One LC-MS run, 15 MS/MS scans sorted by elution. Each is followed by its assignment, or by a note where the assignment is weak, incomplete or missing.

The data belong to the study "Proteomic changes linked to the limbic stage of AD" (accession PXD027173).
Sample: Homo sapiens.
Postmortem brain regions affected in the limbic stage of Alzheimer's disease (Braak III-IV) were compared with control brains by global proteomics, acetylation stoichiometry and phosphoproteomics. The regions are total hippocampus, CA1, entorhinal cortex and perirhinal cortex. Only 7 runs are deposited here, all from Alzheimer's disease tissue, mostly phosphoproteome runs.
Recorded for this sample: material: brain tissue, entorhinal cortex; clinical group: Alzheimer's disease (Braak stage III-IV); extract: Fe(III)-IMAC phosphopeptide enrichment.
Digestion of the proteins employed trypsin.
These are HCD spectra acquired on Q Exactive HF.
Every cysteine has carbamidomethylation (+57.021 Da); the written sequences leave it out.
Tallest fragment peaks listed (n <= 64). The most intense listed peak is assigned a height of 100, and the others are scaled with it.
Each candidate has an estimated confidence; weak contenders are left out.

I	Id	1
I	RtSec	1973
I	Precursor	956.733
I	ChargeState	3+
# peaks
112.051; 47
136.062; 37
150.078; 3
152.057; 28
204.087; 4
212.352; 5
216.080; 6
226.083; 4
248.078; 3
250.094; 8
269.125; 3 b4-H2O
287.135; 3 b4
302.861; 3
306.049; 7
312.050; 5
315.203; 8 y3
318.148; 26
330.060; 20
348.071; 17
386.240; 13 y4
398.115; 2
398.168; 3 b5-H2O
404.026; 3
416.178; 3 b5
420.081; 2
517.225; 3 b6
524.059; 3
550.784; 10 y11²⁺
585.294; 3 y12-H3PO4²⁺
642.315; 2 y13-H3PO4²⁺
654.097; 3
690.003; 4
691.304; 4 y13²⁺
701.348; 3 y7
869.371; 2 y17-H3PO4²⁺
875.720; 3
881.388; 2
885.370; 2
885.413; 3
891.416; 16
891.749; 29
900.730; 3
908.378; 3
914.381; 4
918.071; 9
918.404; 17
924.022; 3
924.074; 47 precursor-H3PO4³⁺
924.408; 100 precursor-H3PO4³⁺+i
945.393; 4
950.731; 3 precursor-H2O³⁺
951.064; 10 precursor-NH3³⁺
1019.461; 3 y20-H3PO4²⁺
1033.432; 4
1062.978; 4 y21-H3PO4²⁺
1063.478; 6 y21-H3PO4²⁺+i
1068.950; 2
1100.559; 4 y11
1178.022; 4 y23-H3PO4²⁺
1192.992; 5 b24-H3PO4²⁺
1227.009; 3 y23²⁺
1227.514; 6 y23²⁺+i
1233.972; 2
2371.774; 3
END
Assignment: AGSAETESATKAS[Phospho]TDNS[Phospho]PSSKAEDAPAK
Confidence: 0.65
Other candidates: AGSAETESATKAST[Phospho]DNS[Phospho]PSSKAEDAPAK [0.20]
Positional isomers that this scan does not fully resolve.

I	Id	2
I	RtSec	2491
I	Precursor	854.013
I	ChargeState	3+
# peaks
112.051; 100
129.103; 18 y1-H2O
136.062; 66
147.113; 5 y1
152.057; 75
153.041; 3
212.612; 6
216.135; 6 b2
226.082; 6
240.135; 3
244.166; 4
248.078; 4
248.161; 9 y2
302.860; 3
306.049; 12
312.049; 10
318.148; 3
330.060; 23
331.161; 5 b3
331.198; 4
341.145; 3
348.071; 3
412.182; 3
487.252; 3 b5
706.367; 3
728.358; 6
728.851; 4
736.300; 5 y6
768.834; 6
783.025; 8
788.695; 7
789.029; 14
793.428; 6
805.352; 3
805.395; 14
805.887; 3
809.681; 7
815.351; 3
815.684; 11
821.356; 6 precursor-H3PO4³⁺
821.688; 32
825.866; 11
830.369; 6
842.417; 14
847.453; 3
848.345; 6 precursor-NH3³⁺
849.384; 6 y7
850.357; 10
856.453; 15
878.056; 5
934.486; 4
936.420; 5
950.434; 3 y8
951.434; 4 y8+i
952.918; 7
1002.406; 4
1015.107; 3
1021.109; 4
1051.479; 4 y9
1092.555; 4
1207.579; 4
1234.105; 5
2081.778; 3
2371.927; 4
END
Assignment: KSDGVKESS[Phospho]ES[Phospho]TNTTIEDEDTK
Confidence: 0.20
Other candidates: KSDGVKES[Phospho]SES[Phospho]TNTTIEDEDTK [0.20]; KSDGVKESSES[Phospho]T[Phospho]NTTIEDEDTK [0.15]; KSDGVKES[Phospho]S[Phospho]ESTNTTIEDEDTK [0.10]
Positional isomers that this scan does not fully resolve.

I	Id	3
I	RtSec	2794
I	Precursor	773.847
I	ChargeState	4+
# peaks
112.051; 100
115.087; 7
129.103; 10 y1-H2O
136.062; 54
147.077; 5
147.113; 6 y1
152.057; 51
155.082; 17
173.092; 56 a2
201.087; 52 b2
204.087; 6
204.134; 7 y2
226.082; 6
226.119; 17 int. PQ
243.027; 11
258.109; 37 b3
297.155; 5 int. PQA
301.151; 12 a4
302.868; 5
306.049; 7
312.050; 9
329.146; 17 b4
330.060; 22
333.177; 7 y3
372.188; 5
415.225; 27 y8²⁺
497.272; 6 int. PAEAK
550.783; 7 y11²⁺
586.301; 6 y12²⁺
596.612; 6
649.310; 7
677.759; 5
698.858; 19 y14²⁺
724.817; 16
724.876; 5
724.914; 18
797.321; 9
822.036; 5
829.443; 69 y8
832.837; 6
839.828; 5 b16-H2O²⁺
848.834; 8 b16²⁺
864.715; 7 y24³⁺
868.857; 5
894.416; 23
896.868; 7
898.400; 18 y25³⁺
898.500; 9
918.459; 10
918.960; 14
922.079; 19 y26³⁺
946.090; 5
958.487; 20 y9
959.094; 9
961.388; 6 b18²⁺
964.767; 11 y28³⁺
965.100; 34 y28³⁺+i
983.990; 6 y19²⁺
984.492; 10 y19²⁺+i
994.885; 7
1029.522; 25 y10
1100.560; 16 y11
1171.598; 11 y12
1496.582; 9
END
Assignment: AEGAATEEEGT[Phospho]PKESEPQAAAEPAEAKEGK
Confidence: 0.65
Other candidates: AEGAAT[Phospho]EEEGTPKESEPQAAAEPAEAKEGK [0.30]
Positional isomers that this scan does not fully resolve.

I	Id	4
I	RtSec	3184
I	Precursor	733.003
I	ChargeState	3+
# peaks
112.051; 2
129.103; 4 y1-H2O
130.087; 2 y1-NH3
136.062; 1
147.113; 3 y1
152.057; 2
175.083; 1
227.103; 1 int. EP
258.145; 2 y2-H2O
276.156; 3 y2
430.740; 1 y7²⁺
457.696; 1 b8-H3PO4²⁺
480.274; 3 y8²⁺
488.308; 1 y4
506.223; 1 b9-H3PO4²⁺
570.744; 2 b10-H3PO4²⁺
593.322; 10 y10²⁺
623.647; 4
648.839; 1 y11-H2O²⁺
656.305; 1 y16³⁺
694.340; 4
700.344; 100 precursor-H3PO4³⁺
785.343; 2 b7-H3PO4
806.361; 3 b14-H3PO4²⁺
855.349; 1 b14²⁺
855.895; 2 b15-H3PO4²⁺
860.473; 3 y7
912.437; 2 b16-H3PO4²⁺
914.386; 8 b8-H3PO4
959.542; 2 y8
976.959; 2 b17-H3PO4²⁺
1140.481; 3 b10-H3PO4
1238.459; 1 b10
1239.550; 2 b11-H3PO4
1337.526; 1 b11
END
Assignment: TEAREES[Phospho]EPEVKEDVIEK
Confidence: 0.70
Other candidates: T[Phospho]EAREESEPEVKEDVIEK [0.25]
Positional isomers that this scan does not fully resolve.

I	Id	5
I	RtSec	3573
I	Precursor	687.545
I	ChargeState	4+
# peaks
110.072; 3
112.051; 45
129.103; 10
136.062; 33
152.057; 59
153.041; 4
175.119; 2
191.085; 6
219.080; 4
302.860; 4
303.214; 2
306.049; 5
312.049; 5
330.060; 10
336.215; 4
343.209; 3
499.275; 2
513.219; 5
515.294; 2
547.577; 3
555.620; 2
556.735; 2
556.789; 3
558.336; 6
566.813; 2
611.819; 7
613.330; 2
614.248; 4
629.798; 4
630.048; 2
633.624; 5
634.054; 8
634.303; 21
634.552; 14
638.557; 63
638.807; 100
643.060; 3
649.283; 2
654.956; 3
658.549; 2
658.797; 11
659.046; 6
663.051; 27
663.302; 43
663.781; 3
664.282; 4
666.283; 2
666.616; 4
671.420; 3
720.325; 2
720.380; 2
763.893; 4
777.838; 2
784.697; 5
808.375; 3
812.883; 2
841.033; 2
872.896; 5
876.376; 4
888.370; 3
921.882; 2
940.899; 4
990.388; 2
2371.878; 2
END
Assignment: no reliable match

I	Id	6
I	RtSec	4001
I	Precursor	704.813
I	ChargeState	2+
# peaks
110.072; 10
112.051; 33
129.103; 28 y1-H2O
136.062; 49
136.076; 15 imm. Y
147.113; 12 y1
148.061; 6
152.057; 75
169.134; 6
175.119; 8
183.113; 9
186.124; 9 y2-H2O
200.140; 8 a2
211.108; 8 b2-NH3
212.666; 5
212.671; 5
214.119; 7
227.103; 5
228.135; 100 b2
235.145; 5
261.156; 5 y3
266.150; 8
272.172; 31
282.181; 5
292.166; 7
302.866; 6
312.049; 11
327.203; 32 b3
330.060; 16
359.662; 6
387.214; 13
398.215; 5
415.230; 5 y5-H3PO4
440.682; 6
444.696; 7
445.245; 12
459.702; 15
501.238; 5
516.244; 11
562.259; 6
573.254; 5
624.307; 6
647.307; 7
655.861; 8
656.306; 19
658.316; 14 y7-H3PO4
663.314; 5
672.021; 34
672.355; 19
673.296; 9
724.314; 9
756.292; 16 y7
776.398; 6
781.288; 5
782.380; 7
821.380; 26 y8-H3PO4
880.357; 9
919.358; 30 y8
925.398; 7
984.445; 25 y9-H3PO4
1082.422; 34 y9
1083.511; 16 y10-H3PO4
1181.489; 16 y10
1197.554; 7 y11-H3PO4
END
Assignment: INVYYNEAT[Phospho]GGK
Confidence: 0.99
Calculated mass: 1407.6072 Da
Intensity explained: 43%
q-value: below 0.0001

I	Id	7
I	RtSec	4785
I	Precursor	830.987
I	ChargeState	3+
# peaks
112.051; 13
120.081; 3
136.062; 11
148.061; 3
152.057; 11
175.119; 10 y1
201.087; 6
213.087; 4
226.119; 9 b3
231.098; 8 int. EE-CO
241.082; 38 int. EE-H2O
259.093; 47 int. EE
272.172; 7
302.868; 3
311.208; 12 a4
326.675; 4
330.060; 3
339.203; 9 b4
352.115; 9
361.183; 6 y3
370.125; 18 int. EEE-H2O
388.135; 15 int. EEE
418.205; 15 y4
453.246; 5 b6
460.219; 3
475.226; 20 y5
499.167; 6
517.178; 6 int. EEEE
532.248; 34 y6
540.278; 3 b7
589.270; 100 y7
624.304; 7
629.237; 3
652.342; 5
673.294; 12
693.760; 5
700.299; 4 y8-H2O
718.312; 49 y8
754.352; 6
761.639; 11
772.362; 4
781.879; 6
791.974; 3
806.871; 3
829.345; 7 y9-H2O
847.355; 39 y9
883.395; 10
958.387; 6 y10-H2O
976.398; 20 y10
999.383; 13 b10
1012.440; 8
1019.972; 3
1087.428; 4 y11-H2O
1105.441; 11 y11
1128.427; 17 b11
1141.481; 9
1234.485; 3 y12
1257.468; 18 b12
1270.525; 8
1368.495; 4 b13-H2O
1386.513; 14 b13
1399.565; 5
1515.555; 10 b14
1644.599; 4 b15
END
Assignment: AGPLGGSSY[Phospho]EEEEEEEEGGGGGER
Confidence: 0.65
Other candidates: AGPLGGSS[Phospho]YEEEEEEEEGGGGGER [0.30]
Positional isomers that this scan does not fully resolve.

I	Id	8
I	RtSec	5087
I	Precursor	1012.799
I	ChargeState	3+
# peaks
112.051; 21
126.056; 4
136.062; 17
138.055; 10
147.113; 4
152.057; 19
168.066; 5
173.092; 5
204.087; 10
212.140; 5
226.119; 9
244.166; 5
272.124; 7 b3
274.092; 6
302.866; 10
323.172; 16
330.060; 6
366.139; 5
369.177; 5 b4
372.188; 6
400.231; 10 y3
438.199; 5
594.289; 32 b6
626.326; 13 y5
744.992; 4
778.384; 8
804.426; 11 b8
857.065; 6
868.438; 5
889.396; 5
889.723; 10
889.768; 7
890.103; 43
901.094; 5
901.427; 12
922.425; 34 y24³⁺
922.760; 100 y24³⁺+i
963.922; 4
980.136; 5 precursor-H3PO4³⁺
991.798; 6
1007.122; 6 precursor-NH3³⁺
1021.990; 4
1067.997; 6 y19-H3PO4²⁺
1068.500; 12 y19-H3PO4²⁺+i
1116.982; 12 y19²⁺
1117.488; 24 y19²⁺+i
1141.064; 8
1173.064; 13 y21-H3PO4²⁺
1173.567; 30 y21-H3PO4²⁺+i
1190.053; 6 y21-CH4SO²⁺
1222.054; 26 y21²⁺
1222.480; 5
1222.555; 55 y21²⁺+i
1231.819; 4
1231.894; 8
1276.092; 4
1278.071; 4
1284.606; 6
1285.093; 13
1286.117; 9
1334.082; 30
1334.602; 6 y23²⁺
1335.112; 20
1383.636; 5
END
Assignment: VGDPPQPLPEEPM[Oxidation]EVQGAERAS[Phospho]PEPQR
Confidence: 0.60

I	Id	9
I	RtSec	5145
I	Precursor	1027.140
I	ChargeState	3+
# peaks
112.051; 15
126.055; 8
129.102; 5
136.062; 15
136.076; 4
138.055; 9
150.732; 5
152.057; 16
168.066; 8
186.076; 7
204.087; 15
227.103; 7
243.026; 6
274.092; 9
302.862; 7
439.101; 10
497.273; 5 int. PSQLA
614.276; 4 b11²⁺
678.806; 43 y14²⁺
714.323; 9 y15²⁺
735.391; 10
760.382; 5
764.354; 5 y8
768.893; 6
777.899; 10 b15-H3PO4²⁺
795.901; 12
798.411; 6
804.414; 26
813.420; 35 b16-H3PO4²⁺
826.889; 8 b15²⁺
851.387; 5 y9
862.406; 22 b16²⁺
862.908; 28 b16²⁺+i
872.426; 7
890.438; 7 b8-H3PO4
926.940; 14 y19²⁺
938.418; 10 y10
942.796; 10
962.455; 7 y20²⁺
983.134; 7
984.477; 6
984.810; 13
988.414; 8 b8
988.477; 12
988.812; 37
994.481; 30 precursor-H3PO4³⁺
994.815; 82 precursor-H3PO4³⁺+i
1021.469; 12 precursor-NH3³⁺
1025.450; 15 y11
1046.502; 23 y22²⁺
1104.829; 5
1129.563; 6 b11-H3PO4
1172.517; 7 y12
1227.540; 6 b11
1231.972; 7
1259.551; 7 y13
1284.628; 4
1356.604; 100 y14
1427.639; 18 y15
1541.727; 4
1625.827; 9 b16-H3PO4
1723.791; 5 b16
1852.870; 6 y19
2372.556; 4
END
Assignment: SS[Phospho]PKEELHPAAPSQLAPSFSSSSSSSSGPR
Confidence: 0.65
Other candidates: S[Phospho]SPKEELHPAAPSQLAPSFSSSSSSSSGPR [0.25]
Positional isomers that this scan does not fully resolve.

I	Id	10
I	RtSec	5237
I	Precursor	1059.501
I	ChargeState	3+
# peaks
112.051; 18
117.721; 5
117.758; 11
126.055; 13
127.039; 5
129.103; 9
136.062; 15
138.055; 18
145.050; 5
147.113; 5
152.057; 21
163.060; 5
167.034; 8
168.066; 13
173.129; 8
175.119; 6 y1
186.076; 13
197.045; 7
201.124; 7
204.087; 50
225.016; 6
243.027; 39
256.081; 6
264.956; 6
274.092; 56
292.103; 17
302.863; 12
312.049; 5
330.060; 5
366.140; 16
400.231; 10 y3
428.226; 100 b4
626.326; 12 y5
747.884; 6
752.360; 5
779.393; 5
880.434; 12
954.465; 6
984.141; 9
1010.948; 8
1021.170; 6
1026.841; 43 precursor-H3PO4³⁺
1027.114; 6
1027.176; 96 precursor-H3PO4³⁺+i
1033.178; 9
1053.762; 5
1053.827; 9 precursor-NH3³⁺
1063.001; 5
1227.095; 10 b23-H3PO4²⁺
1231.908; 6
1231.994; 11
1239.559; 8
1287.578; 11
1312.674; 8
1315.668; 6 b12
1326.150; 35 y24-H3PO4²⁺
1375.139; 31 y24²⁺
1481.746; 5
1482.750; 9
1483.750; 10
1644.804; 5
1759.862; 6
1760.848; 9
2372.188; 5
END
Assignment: RVGDPPQPLPEEPMEVQGAERAS[Phospho]PEPQR
Confidence: 0.60

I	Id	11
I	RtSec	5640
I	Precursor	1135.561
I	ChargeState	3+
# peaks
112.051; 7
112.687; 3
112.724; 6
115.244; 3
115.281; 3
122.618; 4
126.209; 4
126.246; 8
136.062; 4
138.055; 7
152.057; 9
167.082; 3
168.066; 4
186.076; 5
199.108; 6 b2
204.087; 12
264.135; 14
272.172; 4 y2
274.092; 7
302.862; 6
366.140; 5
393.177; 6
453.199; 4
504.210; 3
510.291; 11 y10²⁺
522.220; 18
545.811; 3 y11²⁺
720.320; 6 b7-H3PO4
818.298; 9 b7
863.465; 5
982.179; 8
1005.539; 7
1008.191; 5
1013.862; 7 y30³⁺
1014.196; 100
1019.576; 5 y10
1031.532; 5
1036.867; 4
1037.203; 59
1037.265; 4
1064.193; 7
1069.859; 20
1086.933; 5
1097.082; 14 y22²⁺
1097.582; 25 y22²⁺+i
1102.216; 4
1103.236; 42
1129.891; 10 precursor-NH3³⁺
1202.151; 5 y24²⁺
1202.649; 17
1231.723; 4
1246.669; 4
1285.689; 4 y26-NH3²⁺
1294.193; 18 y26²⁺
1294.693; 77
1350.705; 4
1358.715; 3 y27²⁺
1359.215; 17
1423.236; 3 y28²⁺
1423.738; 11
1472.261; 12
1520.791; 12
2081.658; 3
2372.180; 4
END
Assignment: TPS[Phospho]PPEEPSPLPSPTASPNHTLAPASPAPARPR
Confidence: 0.85
Calculated mass: 3403.6562 Da
Intensity explained: 19%
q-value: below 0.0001

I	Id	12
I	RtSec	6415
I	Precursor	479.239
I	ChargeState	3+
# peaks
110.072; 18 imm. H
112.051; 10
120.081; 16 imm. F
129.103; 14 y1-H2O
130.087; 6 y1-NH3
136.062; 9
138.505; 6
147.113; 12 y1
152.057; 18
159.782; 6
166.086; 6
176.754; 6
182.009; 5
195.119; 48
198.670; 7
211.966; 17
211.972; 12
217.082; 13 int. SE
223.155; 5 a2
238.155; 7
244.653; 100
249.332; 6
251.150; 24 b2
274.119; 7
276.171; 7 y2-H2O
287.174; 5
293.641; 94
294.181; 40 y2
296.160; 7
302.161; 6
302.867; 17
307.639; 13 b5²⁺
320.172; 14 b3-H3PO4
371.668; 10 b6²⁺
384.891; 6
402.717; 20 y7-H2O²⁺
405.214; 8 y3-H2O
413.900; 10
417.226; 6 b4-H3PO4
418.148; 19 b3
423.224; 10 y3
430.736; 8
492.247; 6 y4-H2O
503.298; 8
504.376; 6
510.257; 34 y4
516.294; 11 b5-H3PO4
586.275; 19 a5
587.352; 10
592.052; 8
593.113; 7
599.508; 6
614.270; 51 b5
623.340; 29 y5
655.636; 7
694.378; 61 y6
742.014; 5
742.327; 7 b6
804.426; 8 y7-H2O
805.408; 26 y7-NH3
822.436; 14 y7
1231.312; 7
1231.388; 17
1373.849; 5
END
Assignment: HIS[Phospho]PVQALSEFK
Confidence: 0.99
Calculated mass: 1434.6908 Da
Intensity explained: 51%
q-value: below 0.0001

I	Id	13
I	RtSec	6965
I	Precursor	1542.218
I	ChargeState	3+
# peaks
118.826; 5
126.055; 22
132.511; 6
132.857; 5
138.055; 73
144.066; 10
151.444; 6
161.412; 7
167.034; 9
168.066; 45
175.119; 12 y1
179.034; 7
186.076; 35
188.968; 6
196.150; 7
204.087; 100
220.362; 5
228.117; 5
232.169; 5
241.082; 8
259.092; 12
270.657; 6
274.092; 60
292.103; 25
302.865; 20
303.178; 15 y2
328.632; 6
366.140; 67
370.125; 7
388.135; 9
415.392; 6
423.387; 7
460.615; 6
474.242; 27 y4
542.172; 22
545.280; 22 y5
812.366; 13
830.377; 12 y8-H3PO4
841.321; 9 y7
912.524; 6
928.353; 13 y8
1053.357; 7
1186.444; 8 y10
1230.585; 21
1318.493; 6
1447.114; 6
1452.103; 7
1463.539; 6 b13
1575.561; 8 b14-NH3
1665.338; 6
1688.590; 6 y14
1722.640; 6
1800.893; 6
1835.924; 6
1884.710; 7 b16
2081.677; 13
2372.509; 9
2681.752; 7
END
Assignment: SFGPGNEEEEEEEEEYEEEEEEDYDEEEEESS[Phospho]EAGNQR
Confidence: 0.85
Other candidates: SFGPGNEEEEEEEEEYEEEEEEDYDEEEEES[Phospho]SEAGNQR [0.05]
Positional isomers that this scan does not fully resolve.
Calculated mass: 4623.6162 Da
Intensity explained: 16%
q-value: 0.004

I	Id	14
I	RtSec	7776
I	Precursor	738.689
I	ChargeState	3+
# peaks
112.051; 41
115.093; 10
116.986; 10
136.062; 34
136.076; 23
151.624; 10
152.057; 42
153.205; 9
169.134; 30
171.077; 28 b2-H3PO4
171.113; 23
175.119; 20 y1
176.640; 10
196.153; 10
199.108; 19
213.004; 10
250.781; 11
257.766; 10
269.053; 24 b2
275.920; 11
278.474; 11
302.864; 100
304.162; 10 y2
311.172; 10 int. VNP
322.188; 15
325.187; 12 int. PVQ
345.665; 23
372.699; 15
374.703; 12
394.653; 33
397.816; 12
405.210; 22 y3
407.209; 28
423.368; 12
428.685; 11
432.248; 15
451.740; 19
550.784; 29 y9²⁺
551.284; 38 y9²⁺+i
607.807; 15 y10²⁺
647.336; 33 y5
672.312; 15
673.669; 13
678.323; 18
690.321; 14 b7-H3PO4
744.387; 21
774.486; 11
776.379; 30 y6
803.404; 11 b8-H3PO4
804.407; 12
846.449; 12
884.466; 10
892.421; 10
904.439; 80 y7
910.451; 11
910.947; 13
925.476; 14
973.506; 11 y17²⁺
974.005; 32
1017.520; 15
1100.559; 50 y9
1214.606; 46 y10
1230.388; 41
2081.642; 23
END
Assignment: S[Phospho]TPPPNNLVNPVQELETER
Confidence: 0.55
Other candidates: ST[Phospho]PPPNNLVNPVQELETER [0.45]
Positional isomers that this scan does not fully resolve.

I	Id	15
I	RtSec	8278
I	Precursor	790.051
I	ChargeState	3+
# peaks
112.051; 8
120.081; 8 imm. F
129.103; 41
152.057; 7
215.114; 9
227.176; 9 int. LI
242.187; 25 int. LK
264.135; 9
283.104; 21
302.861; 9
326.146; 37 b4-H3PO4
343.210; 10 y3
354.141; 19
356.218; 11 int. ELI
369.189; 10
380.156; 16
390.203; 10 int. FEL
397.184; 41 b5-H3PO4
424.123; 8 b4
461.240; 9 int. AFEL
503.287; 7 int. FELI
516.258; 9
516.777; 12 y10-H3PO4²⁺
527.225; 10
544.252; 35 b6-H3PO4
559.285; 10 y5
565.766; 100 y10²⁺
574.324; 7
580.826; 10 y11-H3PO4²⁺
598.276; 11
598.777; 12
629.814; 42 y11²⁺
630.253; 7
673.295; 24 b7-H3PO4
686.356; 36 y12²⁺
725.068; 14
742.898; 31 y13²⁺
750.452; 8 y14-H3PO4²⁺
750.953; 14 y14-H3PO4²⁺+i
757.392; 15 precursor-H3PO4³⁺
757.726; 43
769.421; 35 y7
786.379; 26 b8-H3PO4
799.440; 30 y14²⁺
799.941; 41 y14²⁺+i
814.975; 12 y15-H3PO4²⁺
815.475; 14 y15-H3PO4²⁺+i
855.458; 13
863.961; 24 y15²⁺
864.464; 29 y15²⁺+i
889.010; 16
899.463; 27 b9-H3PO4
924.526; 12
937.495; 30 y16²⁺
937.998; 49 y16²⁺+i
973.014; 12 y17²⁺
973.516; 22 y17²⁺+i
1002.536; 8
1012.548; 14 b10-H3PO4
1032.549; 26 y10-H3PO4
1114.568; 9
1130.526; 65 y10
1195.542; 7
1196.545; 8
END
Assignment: AS[Phospho]GQAFELILKPPS[Phospho]PISEAPR
Confidence: 0.99
Calculated mass: 2367.1277 Da
Intensity explained: 74%
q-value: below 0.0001